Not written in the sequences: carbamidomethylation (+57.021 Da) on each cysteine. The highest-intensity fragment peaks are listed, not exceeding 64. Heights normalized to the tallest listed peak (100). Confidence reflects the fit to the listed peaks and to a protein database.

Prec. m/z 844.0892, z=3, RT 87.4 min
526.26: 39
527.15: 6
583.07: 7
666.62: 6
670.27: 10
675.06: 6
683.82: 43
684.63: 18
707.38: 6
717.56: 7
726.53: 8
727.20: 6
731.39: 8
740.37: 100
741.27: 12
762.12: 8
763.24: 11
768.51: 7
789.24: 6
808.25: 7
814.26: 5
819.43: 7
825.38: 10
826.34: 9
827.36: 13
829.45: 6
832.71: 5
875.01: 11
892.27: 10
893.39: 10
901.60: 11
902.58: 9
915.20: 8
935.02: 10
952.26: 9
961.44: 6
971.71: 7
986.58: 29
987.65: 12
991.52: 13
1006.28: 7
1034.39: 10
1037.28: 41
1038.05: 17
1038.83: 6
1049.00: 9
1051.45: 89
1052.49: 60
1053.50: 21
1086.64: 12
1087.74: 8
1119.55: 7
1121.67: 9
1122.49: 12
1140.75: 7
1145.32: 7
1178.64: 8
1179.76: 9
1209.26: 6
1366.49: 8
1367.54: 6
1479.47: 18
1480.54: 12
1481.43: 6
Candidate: RVFIMDSCDELIPEYLNFIR
Conf.: 0.85
Other contenders: anything else, 0.15
PTMs: only the fixed ones | Formula: C114H176N28O33S2 | Theoretical neutral mass: 2529.2396 Da | Mass error: +2.4 ppm | Intensity explained: 49% | Backbone bonds with an ion: 6 of 19 | Residues the ladder does not order: R1-L11, P13-E14, N17-F18, I19-R20
Peak annotations:
| m/z | ion |
|---|---|
| 526.26 | y8 2+ |
| 683.82 | b11 2+ |
| 731.39 | b12-H2O 2+ |
| 740.37 | b12 2+ |
| 825.38 | y6 |
| 935.02 | b15 2+ |
| 991.52 | b16 2+ |
| 1034.39 | y8-NH3 |
| 1051.45 | y8 |
| 1052.49 | y8 isotope |
| 1122.49 | b18 2+ |
| 1178.64 | b19 2+ or y19-H2O 2+ |
| 1366.49 | b11 |
| 1367.54 | b11 isotope |
| 1479.47 | b12 |
| 1480.54 | b12 isotope |

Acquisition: The digest was prepared with trypsin. Note that fragmentation was by CID. The fragment scans are low resolution (about ±0.5 m/z).